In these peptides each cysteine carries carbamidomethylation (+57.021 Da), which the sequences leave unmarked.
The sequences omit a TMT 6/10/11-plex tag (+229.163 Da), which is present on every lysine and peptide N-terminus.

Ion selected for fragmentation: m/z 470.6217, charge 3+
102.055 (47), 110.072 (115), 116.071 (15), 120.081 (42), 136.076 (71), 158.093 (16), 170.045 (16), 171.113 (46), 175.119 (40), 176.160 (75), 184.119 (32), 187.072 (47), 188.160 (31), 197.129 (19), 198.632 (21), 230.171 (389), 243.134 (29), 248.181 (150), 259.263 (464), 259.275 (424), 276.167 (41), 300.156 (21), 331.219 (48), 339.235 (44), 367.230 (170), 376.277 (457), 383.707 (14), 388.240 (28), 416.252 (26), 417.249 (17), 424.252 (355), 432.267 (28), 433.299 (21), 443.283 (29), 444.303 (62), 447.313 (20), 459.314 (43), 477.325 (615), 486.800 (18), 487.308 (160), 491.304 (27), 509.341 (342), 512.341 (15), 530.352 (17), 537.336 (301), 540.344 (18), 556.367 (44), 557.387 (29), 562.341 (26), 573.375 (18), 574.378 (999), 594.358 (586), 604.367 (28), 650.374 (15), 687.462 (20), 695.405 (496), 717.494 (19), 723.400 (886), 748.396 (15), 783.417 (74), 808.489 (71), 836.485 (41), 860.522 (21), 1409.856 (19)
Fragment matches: 376.277 is y1; 477.325 is y2; 574.378 is y3; 687.462 is y4; 367.230 is b1; 184.119 is b1++; 424.252 is b2; 537.336 is b3; 594.358 is b4; 723.400 is b5; 836.485 is b6; 459.314 is y2-H2O; 556.367 is y3-H2O; 339.235 is a1; 509.341 is a3; 695.405 is a5; 808.489 is a6; 1409.856 is p; 171.113 is int. GL; 187.072 is int. GE; 243.134 is int. EL; 300.156 is int. LGE; 102.055 is Imm-E; 110.072 is Imm-H; 230.171 is tag ion
Call: HGLGELPTK
How sure: secure, 99%
Not ruled out: none in contention
Mods: only the fixed ones; Theoretical neutral mass: 1408.8444 Da; Precursor mass error: -0.8 ppm; Matched intensity: 74%; Precursor neutral mass: 1408.843 Da

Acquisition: organism=Bacillus subtilis PY79. Proteins were digested with trypsin. Acquisition instrument: Orbitrap Fusion.